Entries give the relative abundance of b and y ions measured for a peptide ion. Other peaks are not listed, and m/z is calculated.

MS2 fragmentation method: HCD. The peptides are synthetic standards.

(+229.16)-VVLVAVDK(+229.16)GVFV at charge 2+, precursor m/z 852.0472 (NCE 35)
329.239 : 1.00 "b1"
428.307 : 0.90 "b2"
541.391 : 0.86 "b3"
640.460 : 0.59 "b4"
641.929 : 0.24 "b8++"
670.439 : 0.48 "b9++"
711.497 : 0.38 "b5"
719.974 : 0.84 "b10++"
778.502 : 0.65 "y5"
793.508 : 0.41 "b11++"
810.565 : 0.17 "b6"
893.529 : 0.27 "y6"
925.592 : 0.29 "b7"
992.598 : 0.24 "y7"
1063.635 : 0.51 "y8"
1162.703 : 0.33 "y9"
1275.787 : 0.30 "y10"
1374.856 : 0.27 "y11"

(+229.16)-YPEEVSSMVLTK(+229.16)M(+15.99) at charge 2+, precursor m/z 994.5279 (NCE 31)
166.053 : 0.02 "y1"
393.234 : 1.00 "b1"
490.286 : 0.03 "b2"
523.311 : 0.08 "y2"
619.329 : 0.11 "b3"
624.359 : 0.13 "y3"
737.443 : 0.08 "y4"
748.371 : 0.18 "b4"
798.415 : 0.07 "y12++"
836.511 : 0.04 "y5"
847.440 : 0.11 "b5"
912.005 : 0.31 "b12++"
934.472 : 0.05 "b6"
1021.504 : 0.03 "b7"
1054.584 : 0.03 "y7"
1141.616 : 0.05 "y8"
1152.544 : 0.04 "b8"
1251.613 : 0.05 "b9"
1364.697 : 0.05 "b10"
1595.822 : 0.07 "y12"

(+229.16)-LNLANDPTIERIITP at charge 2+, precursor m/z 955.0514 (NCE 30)
116.071 : 0.01 "y1"
217.118 : 0.02 "y2"
343.254 : 0.13 "b1"
457.297 : 0.11 "b2"
570.381 : 0.11 "b3"
599.388 : 0.05 "y5"
641.418 : 0.06 "b4"
728.430 : 0.02 "y6"
733.912 : 0.10 "b11++"
755.461 : 0.04 "b5"
790.454 : 0.09 "b12++"
846.996 : 0.22 "b13++"
870.488 : 1.00 "b6"
897.520 : 0.47 "b14++"
942.562 : 0.06 "y8"
1039.615 : 0.85 "y9"
1154.642 : 0.03 "y10"
1181.673 : 0.03 "b9"
1268.684 : 0.04 "y11"
1310.715 : 0.03 "b10"
1339.722 : 0.06 "y12"
1452.806 : 0.02 "y13"
1566.849 : 0.05 "y14"

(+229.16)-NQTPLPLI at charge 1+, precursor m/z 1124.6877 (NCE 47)
245.186 : 0.06 "y2"
342.239 : 0.03 "y3"
344.213 : 1.00 "b1"
472.272 : 0.61 "b2"
573.319 : 0.16 "b3"

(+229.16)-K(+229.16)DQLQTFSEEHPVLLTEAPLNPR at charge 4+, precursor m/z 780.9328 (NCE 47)
175.119 : 1.00 "y1"
272.172 : 0.30 "y2"
294.218 : 0.16 "b1++"
351.731 : 0.69 "b2++"
415.760 : 0.25 "b3++"
472.302 : 0.34 "b4++"
536.332 : 0.81 "b5++"
586.856 : 0.82 "b6++"
587.428 : 0.25 "b1"
596.352 : 0.23 "y5"
660.390 : 0.40 "b7++"
667.389 : 0.45 "y6"
702.455 : 0.18 "b2"
703.906 : 0.35 "b8++"
768.427 : 0.41 "b9++"
796.431 : 0.17 "y7"
832.948 : 0.29 "b10++"
897.479 : 0.37 "y8"
1010.563 : 0.23 "y9"
1071.656 : 0.14 "b5"
1123.647 : 0.18 "y10"
1319.768 : 0.13 "y12"

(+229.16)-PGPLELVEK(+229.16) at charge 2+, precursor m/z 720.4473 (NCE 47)
327.223 : 0.09 "b1"
376.276 : 1.00 "y1"
384.244 : 0.93 "b2"
481.297 : 0.08 "b3"
505.318 : 0.61 "y2"
594.381 : 0.34 "b4"
604.387 : 0.36 "y3"
717.471 : 0.26 "y4"
723.424 : 0.91 "b5"
836.508 : 0.34 "b6"
846.513 : 0.10 "y5"
935.576 : 0.11 "b7"
959.597 : 0.03 "y6"
1056.650 : 0.09 "y7"
1064.619 : 0.06 "b8"
1113.672 : 0.03 "y8"

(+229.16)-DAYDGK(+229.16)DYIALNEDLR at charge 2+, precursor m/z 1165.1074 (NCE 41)
175.119 : 0.28 "y1"
288.203 : 1.00 "y2"
345.197 : 0.25 "b1"
403.230 : 0.06 "y3"
416.234 : 0.13 "b2"
532.273 : 0.02 "y4"
579.298 : 0.07 "b3"
646.315 : 0.03 "y5"
693.851 : 0.08 "b8++"
694.325 : 0.25 "b4"
750.393 : 0.04 "b9++"
751.346 : 0.01 "b5"
759.400 : 0.03 "y6"
785.911 : 0.04 "b10++"
818.449 : 0.07 "y12++"
830.437 : 0.05 "y7"
842.453 : 0.01 "b11++"
899.475 : 0.01 "b12++"
943.521 : 0.03 "y8"
993.013 : 0.02 "y15++"
1021.510 : 0.01 "b14++"
1106.584 : 0.16 "y9"
1108.604 : 0.01 "b6"
1221.611 : 0.02 "y10"
1223.631 : 0.05 "b7"
1386.694 : 0.01 "b8"
1635.890 : 0.01 "y12"

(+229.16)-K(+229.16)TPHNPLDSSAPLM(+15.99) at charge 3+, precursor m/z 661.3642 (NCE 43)
166.053 : 0.66 "y1"
279.137 : 0.28 "y2"
294.218 : 0.04 "b1++"
344.742 : 0.13 "b2++"
376.190 : 0.31 "y3"
447.227 : 0.02 "y4"
461.797 : 0.48 "b4++"
518.819 : 1.00 "b5++"
567.345 : 0.22 "b6++"
587.428 : 0.17 "b1"
623.887 : 0.11 "b7++"
681.401 : 0.26 "b8++"
688.476 : 0.12 "b2"
724.917 : 0.05 "b9++"
768.433 : 0.03 "b10++"
922.587 : 0.07 "b4"
1036.630 : 0.09 "b5"

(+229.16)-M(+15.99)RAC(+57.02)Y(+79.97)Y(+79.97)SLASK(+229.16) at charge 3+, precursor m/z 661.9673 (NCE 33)
267.157 : 0.12 "b2++"
302.676 : 0.11 "b3++"
376.276 : 0.37 "y1"
382.691 : 0.14 "b4++"
463.308 : 0.88 "y2"
504.206 : 0.09 "b5++"
534.345 : 1.00 "y3"
625.721 : 0.22 "b6++"
647.429 : 0.20 "y4"
669.237 : 0.31 "b7++"
725.779 : 0.17 "b8++"
734.461 : 0.19 "y5"
761.297 : 0.21 "b9++"
977.491 : 0.05 "y6"